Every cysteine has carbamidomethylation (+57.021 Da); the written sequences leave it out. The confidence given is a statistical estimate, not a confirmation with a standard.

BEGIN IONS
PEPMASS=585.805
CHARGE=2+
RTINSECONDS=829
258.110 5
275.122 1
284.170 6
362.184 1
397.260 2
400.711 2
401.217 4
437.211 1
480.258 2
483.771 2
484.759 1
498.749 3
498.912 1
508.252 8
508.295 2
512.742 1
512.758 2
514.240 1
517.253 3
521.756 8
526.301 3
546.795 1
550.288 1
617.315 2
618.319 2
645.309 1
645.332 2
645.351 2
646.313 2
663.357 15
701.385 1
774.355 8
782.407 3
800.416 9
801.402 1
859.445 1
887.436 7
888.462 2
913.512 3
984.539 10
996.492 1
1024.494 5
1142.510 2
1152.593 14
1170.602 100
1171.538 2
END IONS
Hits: {"ADALHHEIHK": "50%", "ADAIHHEIHK": "50%"}
These differ only by I and L, which have the same mass.
Assigned peaks for the first candidate: 1170.602 p | 663.357 y5 | 984.539 y8 | 800.416 y6 | 774.355 b7 | 508.252 b5 | 887.436 b8 | 284.170 y2 | 1024.494 b9 | 258.110 b3 | 526.301 y4 | 782.407 y6-H2O | 517.253 internal LHHE | 913.512 y7 | 480.258 a5 | 400.711 y6++ | 645.351 y5-H2O | 512.758 b9++ | 397.260 y3 | 617.315 a6 | 483.771 y8-H2O++ | 508.295 y4-H2O | 550.288 y9++ | 859.445 a8 | 645.309 b6

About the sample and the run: Sampled organism(s): Caulobacter vibrioides NA1000. Sample conditions: strain: NA1000; material: whole cells. Proteins were proteolysed with trypsin. The data come from timsTOF Pro.